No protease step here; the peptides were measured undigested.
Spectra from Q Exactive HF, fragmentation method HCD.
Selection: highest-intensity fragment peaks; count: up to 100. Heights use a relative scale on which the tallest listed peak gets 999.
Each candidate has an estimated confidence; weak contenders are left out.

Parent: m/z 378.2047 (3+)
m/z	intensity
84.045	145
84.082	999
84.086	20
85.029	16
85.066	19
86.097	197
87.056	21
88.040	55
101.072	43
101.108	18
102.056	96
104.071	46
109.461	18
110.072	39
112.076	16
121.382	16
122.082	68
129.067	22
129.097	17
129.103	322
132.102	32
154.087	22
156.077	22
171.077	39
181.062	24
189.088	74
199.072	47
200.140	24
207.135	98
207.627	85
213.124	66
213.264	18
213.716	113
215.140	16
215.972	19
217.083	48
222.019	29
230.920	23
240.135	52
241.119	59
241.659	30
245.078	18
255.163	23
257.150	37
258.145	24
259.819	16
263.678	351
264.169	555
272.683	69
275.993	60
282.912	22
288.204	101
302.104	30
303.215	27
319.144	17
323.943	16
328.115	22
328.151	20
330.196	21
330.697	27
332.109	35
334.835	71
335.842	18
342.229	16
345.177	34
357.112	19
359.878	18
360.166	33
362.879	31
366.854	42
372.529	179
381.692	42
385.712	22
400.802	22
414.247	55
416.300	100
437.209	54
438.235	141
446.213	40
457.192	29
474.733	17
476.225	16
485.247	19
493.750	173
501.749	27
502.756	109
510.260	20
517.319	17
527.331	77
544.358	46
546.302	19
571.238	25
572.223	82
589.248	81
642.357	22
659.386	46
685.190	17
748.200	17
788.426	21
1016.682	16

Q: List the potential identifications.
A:
- KESEDQKRL, very strong, 99%

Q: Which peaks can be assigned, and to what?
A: immonium E-H2O = 84.045, immonium K-NH3 = 84.082, immonium L/I = 86.097, immonium D = 88.040, immonium Q = 101.072, a1 = 101.108, immonium E = 102.056, y1 = 132.102, y3-NH3²⁺ = 200.140, b2-H2O = 240.135, b2-NH3 = 241.119, b2 = 258.145, y4-NH3²⁺ = 264.169, y4²⁺ = 272.683, y2 = 288.204, b3-NH3 = 328.151, y5²⁺ = 330.196, internal SED = 332.109, b3 = 345.177, prec-NH3³⁺ = 372.529, y6-H2O²⁺ = 385.712, y3 = 416.300, y7²⁺ = 438.235, b4-NH3 = 457.192, y8-H2O²⁺ = 493.750, y8²⁺ = 502.756, y4-NH3 = 527.331, y4 = 544.358, b5-H2O = 571.238, b5-NH3 = 572.223, b5 = 589.248, y5-NH3 = 642.357, y5 = 659.386, y6 = 788.426

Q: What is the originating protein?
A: MICOS complex subunit MIC19 (CHCHD3, Q9NX63), residues 77 to 85.

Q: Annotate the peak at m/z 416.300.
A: The peak at m/z 416.300 belongs to y3, i.e. the last 3 residues (KRL), charge 1+.

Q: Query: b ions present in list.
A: b2, b3 and b5.

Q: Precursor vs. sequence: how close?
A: The error is +3.4 ppm, given a calculated m/z of 378.2034.